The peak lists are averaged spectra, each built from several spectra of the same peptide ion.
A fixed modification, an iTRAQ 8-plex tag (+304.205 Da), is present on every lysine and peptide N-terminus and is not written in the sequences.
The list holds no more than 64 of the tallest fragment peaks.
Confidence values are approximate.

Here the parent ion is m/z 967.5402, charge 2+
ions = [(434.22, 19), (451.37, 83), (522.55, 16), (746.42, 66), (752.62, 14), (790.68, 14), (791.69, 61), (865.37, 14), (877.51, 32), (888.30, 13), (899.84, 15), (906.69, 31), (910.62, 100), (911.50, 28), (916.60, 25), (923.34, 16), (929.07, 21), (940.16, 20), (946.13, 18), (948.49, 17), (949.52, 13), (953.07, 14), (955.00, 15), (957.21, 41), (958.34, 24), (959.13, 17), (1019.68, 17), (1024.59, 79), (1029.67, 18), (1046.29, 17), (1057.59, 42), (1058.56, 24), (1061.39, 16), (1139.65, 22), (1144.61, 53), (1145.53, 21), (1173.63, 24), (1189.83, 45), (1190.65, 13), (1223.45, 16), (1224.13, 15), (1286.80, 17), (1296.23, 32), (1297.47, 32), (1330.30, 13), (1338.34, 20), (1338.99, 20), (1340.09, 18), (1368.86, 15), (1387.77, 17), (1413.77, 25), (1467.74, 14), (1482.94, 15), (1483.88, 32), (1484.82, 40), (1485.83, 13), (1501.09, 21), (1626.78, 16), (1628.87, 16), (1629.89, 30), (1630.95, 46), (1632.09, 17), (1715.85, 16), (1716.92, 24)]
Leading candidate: EITFN(deam)FPTIDK, probability 99%
Modified residues: deamidation on N5; Elemental formula: C76[13C]14H140N18[15N]2O26; Monoisotopic mass: 1933.0658 Da; Cleavages seen: 8 of 10; Protein: Ribulose bisphosphate carboxylase large chain (rbcL, O03042); Location: 464-474; Protein's organism: Arabidopsis thaliana; Residues whose order the peaks leave open: P7-I9
Peaks accounted for:
434.22  b1
451.37  y1
877.51  y5
910.62  b5
911.50  b5 13C
1024.59  y6
1057.59  b6
1058.56  b6 13C
1139.65  y7
1286.80  y8
1368.86  b9
1387.77  y9
1483.88  b10

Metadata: Organism of origin: Arabidopsis thaliana. Acquired with CID fragmentation. Fragment m/z values are accurate only to about 0.5.